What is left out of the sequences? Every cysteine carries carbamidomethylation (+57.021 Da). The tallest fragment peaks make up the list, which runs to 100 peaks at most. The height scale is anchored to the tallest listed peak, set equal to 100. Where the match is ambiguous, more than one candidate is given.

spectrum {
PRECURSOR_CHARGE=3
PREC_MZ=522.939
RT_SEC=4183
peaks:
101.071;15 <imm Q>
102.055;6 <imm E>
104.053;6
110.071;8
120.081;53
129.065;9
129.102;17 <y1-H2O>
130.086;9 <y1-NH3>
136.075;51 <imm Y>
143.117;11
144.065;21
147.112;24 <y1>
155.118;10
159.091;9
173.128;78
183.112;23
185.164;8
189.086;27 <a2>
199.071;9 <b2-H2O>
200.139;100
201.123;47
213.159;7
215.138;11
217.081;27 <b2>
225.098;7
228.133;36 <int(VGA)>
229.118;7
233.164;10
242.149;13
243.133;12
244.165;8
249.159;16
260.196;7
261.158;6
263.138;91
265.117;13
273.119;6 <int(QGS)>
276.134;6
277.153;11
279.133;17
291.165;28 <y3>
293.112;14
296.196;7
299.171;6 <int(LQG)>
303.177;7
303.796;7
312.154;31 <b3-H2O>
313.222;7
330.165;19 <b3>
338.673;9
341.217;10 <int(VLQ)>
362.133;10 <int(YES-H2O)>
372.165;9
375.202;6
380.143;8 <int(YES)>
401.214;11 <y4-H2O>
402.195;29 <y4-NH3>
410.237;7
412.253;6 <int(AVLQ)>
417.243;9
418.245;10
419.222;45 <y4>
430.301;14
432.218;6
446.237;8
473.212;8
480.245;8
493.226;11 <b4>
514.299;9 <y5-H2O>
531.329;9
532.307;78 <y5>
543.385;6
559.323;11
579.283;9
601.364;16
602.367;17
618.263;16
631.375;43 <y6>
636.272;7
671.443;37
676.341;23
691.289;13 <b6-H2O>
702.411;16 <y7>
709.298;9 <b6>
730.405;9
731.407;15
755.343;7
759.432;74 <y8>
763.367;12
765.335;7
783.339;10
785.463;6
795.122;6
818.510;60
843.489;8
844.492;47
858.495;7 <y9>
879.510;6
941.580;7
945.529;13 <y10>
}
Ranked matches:
1. DTLYESVGAVLQGSK	very strong
Modifications: none
Formula: C68H111N17O25
Explained intensity: 39%
Protein: Ribosomal protein (LOC116298102, A0A6P8IAQ9)
Stretches of unproven order: D1-T2, G13-S14
Probable co-eluting peptide: TVLEALGNVK, charge 2, m/z 522.31; its peaks: b2 201.123, y4 417.243, y6 601.364, y7 730.405, y8 843.489

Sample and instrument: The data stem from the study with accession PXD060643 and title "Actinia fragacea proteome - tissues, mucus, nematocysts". Origin (species): Actinia fragacea. Sample conditions: material: nematocysts; extract: SDT buffer protein extract, trypsin digest. Protein cleavage by trypsin. The experiment used Q Exactive HF as its mass spectrometer.